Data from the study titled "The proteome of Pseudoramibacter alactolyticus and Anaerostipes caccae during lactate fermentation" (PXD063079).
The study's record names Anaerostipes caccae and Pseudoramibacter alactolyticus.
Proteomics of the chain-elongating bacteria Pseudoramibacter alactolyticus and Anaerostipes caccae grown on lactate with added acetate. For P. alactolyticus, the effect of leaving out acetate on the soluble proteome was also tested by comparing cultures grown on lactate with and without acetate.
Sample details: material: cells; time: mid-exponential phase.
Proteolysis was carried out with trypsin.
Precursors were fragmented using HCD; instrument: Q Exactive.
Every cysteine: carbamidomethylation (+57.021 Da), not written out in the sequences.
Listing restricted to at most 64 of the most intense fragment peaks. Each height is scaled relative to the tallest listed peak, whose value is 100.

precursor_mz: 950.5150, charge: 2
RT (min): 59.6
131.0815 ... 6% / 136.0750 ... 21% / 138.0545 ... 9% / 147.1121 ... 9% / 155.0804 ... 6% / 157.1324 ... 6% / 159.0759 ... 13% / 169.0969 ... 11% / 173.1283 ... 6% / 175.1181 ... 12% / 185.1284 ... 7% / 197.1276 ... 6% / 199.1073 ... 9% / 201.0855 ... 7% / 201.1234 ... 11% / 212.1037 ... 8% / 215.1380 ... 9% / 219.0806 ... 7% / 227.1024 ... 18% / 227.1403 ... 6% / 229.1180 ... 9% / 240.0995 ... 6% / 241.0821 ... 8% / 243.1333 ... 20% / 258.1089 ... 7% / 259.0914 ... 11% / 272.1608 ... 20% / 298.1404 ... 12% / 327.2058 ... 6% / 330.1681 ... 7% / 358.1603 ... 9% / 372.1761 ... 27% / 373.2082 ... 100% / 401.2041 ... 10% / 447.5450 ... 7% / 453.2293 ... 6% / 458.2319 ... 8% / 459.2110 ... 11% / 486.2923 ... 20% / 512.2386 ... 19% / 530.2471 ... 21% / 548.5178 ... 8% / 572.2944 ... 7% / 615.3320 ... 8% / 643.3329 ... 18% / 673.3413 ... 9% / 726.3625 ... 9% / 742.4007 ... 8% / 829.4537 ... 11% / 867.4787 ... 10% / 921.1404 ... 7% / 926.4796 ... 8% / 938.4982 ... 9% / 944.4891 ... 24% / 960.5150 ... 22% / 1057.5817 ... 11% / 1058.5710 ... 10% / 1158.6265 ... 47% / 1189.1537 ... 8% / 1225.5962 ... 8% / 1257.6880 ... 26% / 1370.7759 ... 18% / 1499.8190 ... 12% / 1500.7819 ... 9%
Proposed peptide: SALEELVTLDTIEIPEK (very high)
PTMs: none
Elemental formula: C84H142N18O31
Calculated monoisotopic mass: 1899.0088 Da
Precursor mass error: +3.5 ppm
Intensity explained: 68%
Cleavages seen: 13 of 16
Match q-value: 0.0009
Species: Pseudoramibacter alactolyticus
Measured neutral mass: 1899.015 Da
Order taken from the database: S1-A2, T11-I12, P15-E16
Fragment assignments: [(147.1121, "y1"), (373.2082, "y3"), (486.2923, "y4"), (615.3320, "y5"), (829.4537, "y7"), (944.4891, "y8"), (1057.5817, "y9"), (1158.6265, "y10"), (1257.6880, "y11"), (1370.7759, "y12"), (1499.8190, "y13"), (159.0759, "b2"), (272.1608, "b3"), (401.2041, "b4"), (530.2471, "b5"), (643.3329, "b6"), (742.4007, "b7"), (926.4796, "y8-18"), (512.2386, "b5-18"), (131.0815, "a2"), (157.1324, "int AL-28"), (173.1283, "int VT-28"), (185.1284, "int AL"), (197.1276, "int TL-18"), (199.1073, "int PE-28"), (201.1234, "int VT"), (215.1380, "int TL"), (227.1024, "int PE"), (229.1180, "int LD"), (241.0821, "int EE-18"), (243.1333, "int LE"), (259.0914, "int EE"), (330.1681, "int TLD"), (372.1761, "int LEE"), (459.2110, "int DTIE")]